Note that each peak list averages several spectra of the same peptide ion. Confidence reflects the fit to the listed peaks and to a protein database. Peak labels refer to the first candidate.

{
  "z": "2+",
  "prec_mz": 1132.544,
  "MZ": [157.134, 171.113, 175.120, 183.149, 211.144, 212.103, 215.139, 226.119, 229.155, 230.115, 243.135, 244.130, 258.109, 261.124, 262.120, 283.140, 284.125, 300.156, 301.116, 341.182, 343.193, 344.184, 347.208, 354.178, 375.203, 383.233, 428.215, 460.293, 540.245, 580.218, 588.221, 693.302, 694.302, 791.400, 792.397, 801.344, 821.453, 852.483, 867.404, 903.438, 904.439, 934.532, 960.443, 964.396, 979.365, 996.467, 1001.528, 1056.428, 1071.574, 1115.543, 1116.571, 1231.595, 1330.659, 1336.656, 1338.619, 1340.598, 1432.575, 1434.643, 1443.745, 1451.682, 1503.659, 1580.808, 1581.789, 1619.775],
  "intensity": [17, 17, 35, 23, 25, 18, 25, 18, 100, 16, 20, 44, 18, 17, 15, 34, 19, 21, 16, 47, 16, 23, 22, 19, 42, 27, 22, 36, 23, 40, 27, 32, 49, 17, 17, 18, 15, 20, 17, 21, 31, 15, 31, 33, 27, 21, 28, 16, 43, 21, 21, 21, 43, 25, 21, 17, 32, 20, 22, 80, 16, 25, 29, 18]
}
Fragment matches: 171.113 is b2 +LG, 375.203 is b4 +FG, 1001.528 is b9, 1336.656 is b12 +MGF, 1451.682 is b13 +D, 1619.775 is b15 +PA, 867.404 is b16^2 +N, 960.443 is b18^2 +AD, 1115.543 is b10-NH3, 1434.643 is b13-NH3, 347.208 is a4
Sequences that fit:
1. LGFGIYNVHMGFDPANADALAA (strong)
Mods: none
Chemical formula: C103H150N26O30S
Calculated monoisotopic mass: 2263.0732 Da
Cleavages seen: 8 of 21
Species: Escherichia coli

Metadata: Sampled organism(s): Escherichia coli. The spectra were recorded with HCD fragmentation.